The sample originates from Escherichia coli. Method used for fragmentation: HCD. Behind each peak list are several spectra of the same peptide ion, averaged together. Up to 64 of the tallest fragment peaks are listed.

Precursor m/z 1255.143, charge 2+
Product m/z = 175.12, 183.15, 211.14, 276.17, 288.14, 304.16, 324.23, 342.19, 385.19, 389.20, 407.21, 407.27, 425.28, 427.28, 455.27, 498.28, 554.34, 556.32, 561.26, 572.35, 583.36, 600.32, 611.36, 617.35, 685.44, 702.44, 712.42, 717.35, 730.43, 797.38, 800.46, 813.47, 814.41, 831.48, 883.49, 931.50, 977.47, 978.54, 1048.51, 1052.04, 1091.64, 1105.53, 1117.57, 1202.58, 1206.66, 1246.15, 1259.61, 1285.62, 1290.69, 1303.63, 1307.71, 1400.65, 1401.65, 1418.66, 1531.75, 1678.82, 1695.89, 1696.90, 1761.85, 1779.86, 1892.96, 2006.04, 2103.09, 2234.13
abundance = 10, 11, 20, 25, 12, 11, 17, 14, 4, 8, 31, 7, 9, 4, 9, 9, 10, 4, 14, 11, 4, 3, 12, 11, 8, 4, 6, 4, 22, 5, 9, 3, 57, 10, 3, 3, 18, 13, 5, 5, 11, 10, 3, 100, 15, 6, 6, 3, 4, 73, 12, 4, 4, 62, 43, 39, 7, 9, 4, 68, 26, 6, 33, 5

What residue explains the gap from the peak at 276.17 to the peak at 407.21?
Observed difference: 131.04. Matching residue: methionine (M). Residue mass: 131.04.

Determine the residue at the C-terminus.
It is arginine (R).

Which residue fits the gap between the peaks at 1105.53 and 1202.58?
They sit 97.05 apart, and that matches proline (P) (residue mass 97.05).

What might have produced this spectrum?
FKMPIITFIDTPGAYPGVGAEER, probability 0.99

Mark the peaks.
175.12	y1
304.16	y2
561.26	y5
717.35	y7
814.41	y8
977.47	y9
1048.51	y10
1105.53	y11
1202.58	y12
1303.63	y13
1418.66	y14
1531.75	y15
1678.82	y16
1779.86	y17
1892.96	y18
2103.09	y20
1052.04	y20++
2234.13	y21
1117.57	y21++
276.17	b2
407.21	b3
617.35	b5
730.43	b6
831.48	b7
1091.64	b9
1206.66	b10
1307.71	b11
1695.89	b15
2006.04	b19
797.38	y8-NH3
1285.62	y13-H2O
1400.65	y14-H2O
1761.85	y17-H2O
389.20	b3-H2O
600.32	b5-NH3
712.42	b6-H2O
813.47	b7-H2O
1290.69	b11-NH3
702.44	a6
1246.15	parent-H2O++
183.15	internal PI-CO
211.14	internal PI
324.23	internal PII
342.19	internal MPI
425.28	internal PIIT
455.27	internal MPII
572.35	internal PIITF
685.44	internal PIITFI
1401.65	y14-H2O isotope
1696.90	b15 isotope

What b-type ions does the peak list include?
b2, b3, b5, b6, b7, b9, b10, b11, b15 and b19.